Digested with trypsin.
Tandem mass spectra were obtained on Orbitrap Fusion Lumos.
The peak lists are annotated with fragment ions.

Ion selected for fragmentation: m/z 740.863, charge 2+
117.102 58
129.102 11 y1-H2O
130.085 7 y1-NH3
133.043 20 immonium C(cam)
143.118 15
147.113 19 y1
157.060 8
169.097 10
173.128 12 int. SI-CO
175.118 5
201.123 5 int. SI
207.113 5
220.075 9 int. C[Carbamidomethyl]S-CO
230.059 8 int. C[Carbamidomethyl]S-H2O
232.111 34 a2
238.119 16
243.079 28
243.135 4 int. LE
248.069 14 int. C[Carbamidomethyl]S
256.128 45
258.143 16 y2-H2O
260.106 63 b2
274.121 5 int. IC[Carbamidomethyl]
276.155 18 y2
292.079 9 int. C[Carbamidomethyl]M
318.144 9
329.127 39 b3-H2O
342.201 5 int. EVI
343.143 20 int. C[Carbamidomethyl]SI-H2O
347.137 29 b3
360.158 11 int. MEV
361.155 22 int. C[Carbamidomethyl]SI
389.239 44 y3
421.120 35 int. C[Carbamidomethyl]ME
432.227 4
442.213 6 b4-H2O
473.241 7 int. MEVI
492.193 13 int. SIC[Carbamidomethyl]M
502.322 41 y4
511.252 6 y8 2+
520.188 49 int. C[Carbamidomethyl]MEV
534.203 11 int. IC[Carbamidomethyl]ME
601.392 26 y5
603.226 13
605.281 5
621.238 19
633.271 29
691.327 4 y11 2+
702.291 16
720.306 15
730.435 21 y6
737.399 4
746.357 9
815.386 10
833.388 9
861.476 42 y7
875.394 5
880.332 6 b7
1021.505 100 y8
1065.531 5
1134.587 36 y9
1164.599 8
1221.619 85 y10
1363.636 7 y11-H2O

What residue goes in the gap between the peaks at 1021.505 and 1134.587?
Difference 113.082, in line with leucine or isoleucine (L/I) (residue mass 113.084).

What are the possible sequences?
VC[Carbamidomethyl]SIC[Carbamidomethyl]MEVILEK
How sure: 99%

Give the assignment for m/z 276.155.
You are looking at y2 at m/z 276.155, which corresponds to the last 2 residues (EK), charge 1+.

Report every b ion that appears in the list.
b2, b3 and b7.